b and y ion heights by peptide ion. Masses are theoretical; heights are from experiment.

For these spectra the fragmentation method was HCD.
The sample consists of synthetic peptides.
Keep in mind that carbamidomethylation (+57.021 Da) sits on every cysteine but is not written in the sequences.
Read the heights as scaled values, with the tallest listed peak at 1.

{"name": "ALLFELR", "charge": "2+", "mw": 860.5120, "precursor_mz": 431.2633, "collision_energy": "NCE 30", "data": [[175.119,0.060,"y(1)"],[185.128,0.370,"b(2)"],[282.661,0.010,"y(4)²⁺"],[288.203,0.190,"y(2)"],[298.213,0.040,"b(3)"],[339.203,0.040,"y(5)²⁺"],[417.246,0.190,"y(3)"],[564.314,0.680,"y(4)"],[677.398,1.000,"y(5)"],[790.482,0.030,"y(6)"]]}

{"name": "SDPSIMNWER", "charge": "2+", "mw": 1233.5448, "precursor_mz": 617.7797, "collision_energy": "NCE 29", "data": [[175.119,0.040,"y(1)"],[203.066,0.060,"b(2)"],[300.119,0.020,"b(3)"],[304.162,0.030,"y(2)"],[387.151,0.020,"b(4)"],[490.241,0.050,"y(3)"],[500.235,0.020,"b(5)"],[516.750,1.000,"y(8)²⁺"],[604.284,0.170,"y(4)"],[735.324,0.400,"y(5)"],[848.408,0.220,"y(6)"],[935.440,0.310,"y(7)"],[1032.493,0.200,"y(8)"]]}

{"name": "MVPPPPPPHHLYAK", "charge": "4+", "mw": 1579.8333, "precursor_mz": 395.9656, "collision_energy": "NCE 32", "data": [[147.113,0.540,"y(1)"],[218.150,0.340,"y(2)"],[231.116,0.450,"b(2)"],[316.182,0.060,"y(5)²⁺"],[328.169,0.350,"b(3)"],[381.213,0.270,"y(3)"],[384.711,0.300,"y(6)²⁺"],[386.214,0.070,"y(10)³⁺"],[418.565,0.050,"y(11)³⁺"],[425.222,1.000,"b(4)"],[433.238,0.500,"y(7)²⁺"],[481.764,0.890,"y(8)²⁺"],[494.297,0.170,"y(4)"],[522.274,0.300,"b(5)"],[530.290,0.350,"y(9)²⁺"],[578.817,0.200,"y(10)²⁺"],[631.356,0.410,"y(5)"],[768.415,0.200,"y(6)"],[865.468,0.310,"y(7)"],[962.521,0.270,"y(8)"]]}

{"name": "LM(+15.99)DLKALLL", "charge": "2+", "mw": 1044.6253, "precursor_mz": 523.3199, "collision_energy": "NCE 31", "data": [[132.102,0.520,"y(1)"],[245.186,0.440,"y(2)"],[261.127,0.330,"b(2)"],[344.689,0.040,"b(6)²⁺"],[376.154,0.410,"b(3)"],[401.231,0.160,"b(7)²⁺"],[457.773,0.050,"b(8)²⁺"],[489.238,0.210,"b(4)"],[557.402,0.130,"y(5)"],[617.333,0.090,"b(5)"],[670.486,0.120,"y(6)"],[688.370,0.610,"b(6)"],[785.513,0.310,"y(7)"],[801.454,1.000,"b(7)"],[914.538,0.250,"b(8)"],[932.549,0.200,"y(8)"]]}

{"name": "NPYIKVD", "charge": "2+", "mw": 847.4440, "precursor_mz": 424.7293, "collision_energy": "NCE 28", "data": [[134.045,0.110,"y(1)"],[212.103,0.060,"b(2)"],[233.113,0.030,"y(2)"],[319.181,0.060,"y(5)²⁺"],[358.211,0.020,"b(6)²⁺"],[361.208,0.210,"y(3)"],[367.708,1.000,"y(6)²⁺"],[375.166,0.060,"b(3)"],[474.292,0.340,"y(4)"],[488.250,0.020,"b(4)"],[637.356,0.150,"y(5)"],[715.414,0.010,"b(6)"],[734.408,0.030,"y(6)"]]}

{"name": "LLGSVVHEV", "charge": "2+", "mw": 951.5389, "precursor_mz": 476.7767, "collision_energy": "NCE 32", "data": [[118.086,0.060,"y(1)"],[227.175,0.340,"b(2)"],[284.197,0.030,"b(3)"],[384.188,0.960,"y(3)"],[420.235,0.020,"y(8)²⁺"],[483.256,0.240,"y(4)"],[582.325,0.060,"y(5)"],[669.357,0.100,"y(6)"],[706.425,0.030,"b(7)"],[726.378,1.000,"y(7)"],[839.462,0.280,"y(8)"]]}

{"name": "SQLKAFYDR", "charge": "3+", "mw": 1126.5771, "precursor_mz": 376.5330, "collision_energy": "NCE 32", "data": [[175.119,0.580,"y(1)"],[216.098,0.210,"b(2)"],[227.108,0.010,"y(3)²⁺"],[290.146,0.250,"y(2)"],[329.182,0.030,"b(3)"],[400.208,0.110,"y(6)²⁺"],[453.209,0.500,"y(3)"],[456.751,0.010,"y(7)²⁺"],[528.314,0.030,"b(5)"],[600.278,0.490,"y(4)"],[671.315,1.000,"y(5)"],[799.410,0.130,"y(6)"]]}

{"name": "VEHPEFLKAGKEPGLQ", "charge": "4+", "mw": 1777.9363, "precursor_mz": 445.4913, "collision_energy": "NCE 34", "data": [[147.076,1.000,"y(1)"],[229.118,0.119,"b(2)"],[260.160,0.090,"y(2)"],[296.640,0.045,"b(5)²⁺"],[366.177,0.955,"b(3)"],[414.235,0.373,"y(4)"],[464.267,0.060,"y(9)²⁺"],[488.261,0.060,"b(13)³⁺"],[507.268,0.060,"b(14)³⁺"],[526.282,0.030,"b(9)²⁺"],[592.273,0.134,"b(5)"],[594.343,0.045,"y(11)²⁺"],[618.840,0.045,"b(11)²⁺"],[658.864,0.015,"y(12)²⁺"],[671.372,0.030,"y(6)"],[683.362,0.090,"b(12)²⁺"],[707.390,0.149,"y(13)²⁺"],[728.394,0.075,"y(7)"],[739.341,0.284,"b(6)"],[799.431,0.119,"y(8)"],[852.425,0.149,"b(7)"],[927.526,0.045,"y(9)"],[980.520,0.015,"b(8)"]]}

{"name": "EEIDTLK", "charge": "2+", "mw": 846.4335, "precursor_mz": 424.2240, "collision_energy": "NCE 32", "data": [[147.113,0.420,"y(1)"],[259.092,0.070,"b(2)"],[260.197,0.290,"y(2)"],[295.181,0.080,"y(5)²⁺"],[361.245,0.370,"y(3)"],[476.271,1.000,"y(4)"],[589.356,0.540,"y(5)"],[718.398,0.070,"y(6)"]]}

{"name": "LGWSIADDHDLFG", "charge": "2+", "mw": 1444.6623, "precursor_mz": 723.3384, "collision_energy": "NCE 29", "data": [[171.113,0.170,"b(2)"],[223.108,0.630,"y(2)"],[336.192,0.030,"y(3)"],[357.192,0.370,"b(3)"],[444.224,0.430,"b(4)"],[555.746,0.260,"b(10)²⁺"],[557.308,0.060,"b(5)"],[588.278,0.140,"y(5)"],[612.288,0.120,"b(11)²⁺"],[638.286,0.100,"y(11)²⁺"],[685.822,0.040,"b(12)²⁺"],[703.305,0.140,"y(6)"],[818.332,0.270,"y(7)"],[889.369,1.000,"y(8)"],[995.458,0.030,"b(9)"],[1002.453,0.460,"y(9)"],[1089.485,0.960,"y(10)"],[1110.485,0.400,"b(10)"],[1223.569,0.490,"b(11)"],[1275.564,0.060,"y(11)"],[1332.585,0.280,"y(12)"]]}

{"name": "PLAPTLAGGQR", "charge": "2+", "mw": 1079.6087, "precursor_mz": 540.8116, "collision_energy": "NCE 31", "data": [[175.119,0.050,"y(1)"],[211.144,0.570,"b(2)"],[282.181,0.460,"b(3)"],[379.234,0.010,"b(4)"],[400.225,0.240,"y(8)²⁺"],[417.220,0.090,"y(4)"],[435.743,0.120,"y(9)²⁺"],[488.258,0.140,"y(5)"],[601.342,0.080,"y(6)"],[702.389,0.090,"y(7)"],[799.442,1.000,"y(8)"],[870.479,0.500,"y(9)"],[983.563,0.100,"y(10)"]]}

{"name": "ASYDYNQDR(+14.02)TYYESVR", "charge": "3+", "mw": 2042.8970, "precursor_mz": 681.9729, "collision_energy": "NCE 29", "data": [[159.076,0.150,"b(2)"],[175.119,0.040,"y(1)"],[361.219,0.060,"y(3)"],[437.167,0.040,"b(4)"],[490.262,0.040,"y(4)"],[544.280,0.090,"y(8)²⁺"],[601.794,0.120,"y(9)²⁺"],[653.325,0.090,"y(5)"],[665.823,0.120,"y(10)²⁺"],[722.844,0.390,"y(11)²⁺"],[804.376,0.590,"y(12)²⁺"],[816.389,0.030,"y(6)"],[861.890,1.000,"y(13)²⁺"],[917.436,0.010,"y(7)"],[935.400,0.040,"b(15)²⁺"],[943.421,0.580,"y(14)²⁺"],[986.937,0.200,"y(15)²⁺"]]}